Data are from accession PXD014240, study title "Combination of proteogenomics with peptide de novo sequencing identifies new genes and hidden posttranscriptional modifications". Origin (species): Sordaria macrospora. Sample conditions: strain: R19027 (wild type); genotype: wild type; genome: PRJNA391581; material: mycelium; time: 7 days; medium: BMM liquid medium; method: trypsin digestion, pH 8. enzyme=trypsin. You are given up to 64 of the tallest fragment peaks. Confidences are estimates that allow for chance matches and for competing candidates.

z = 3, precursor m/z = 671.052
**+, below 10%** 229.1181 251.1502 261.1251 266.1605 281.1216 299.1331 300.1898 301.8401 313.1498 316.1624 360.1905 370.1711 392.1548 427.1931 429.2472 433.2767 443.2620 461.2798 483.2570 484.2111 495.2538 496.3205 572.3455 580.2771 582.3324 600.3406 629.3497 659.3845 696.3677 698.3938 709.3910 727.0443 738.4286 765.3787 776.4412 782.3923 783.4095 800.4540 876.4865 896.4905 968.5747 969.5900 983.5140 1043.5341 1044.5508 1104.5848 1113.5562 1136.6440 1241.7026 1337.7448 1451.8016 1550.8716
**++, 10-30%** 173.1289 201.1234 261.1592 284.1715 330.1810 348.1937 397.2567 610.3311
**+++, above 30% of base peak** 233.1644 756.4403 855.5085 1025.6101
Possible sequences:
1. FISIVGGPSQGIVPYVLHK	0.99
Elemental formula: C96H151N23O24
Calculated monoisotopic mass: 2010.1302 Da
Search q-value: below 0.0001
From protein: Enoyl reductase (ER) domain-containing protein (SMACR_04535, A0A8S8ZQZ8)
Position in protein: 298-316
Precursor neutral mass: 2010.134 Da
Order not fixed by the main ion series: F1-I2, P8-Q10, H18-K19
Peak assignments: internal-IS-CO at 173.1289 | internal-IS at 201.1234 | a2+ at 233.1644 | internal-LH at 251.1502 | internal-PY at 261.1251 | b2+ at 261.1592 | y2-H2O+ at 266.1605 | y2+ at 284.1715 | internal-GGPS at 299.1331 | internal-SIV at 300.1898 | internal-PSQ at 313.1498 | b3-H2O+ at 330.1810 | b3+ at 348.1937 | internal-VPY at 360.1905 | internal-GPSQ at 370.1711 | y3+ at 397.2567 | b4-H2O+ at 443.2620 | b4+ at 461.2798 | internal-PSQGI at 483.2570 | y4+ at 496.3205 | internal-PYVLH at 610.3311 | y5+ at 659.3845 | y6+ at 756.4403 | y7+ at 855.5085 | y8+ at 968.5747 | y9+ at 1025.6101 | b11+ at 1043.5341 | y10-NH3+ at 1136.6440 | y12+ at 1337.7448 | y14+ at 1451.8016 | y15+ at 1550.8716